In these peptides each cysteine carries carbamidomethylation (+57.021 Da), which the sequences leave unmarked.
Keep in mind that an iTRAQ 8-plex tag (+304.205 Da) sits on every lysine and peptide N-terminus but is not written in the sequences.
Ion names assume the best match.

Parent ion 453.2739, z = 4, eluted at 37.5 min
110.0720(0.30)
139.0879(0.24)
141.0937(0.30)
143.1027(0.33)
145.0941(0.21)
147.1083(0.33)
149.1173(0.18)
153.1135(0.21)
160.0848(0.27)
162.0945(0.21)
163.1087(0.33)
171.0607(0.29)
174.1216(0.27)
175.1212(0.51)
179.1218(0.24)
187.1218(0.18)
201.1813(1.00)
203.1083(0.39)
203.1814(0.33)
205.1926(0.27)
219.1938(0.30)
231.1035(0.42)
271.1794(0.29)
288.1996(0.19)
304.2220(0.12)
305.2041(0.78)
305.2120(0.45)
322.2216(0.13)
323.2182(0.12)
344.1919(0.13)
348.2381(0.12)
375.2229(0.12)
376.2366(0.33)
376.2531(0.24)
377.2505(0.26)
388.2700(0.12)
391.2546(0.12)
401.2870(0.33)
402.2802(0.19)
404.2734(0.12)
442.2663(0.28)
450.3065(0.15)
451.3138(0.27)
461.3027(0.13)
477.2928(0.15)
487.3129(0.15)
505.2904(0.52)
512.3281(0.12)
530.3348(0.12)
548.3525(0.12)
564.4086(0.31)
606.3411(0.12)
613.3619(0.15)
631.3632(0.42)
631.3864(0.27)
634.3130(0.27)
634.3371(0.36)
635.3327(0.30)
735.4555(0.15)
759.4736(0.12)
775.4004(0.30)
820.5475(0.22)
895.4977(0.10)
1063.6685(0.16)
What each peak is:
175.1212 → y1
271.1794 → y2-NH3
288.1996 → y2
305.2120 → tag ion
376.2531 → b1
401.2870 → y3
477.2928 → a2
505.2904 → b2
512.3281 → y4-H2O
530.3348 → y4
606.3411 → a3
613.3619 → y5-H2O
631.3864 → y5
634.3371 → b3
1063.6685 → y6
Candidate peptides:
* AEELKTELLR (high, 99%)
PTMs: only the fixed ones | Chemical formula: C66[13C]14H140N20[15N]2O24 | Calculated monoisotopic mass: 1809.0821 Da | Share of listed intensity explained: 24% | Cleavages seen: 9 of 9 | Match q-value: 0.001 | Source protein: STAM-binding protein (Stambp, Q9CQ26) | Species: Mus musculus | Precursor neutral mass: 1809.066 Da | Order not shown by the fragments: none

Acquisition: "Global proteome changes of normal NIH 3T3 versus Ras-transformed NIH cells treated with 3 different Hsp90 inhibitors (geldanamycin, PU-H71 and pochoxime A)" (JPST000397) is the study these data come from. Material from Mus musculus was analysed. Digestion: trypsin. Instrument: TripleTOF 5600.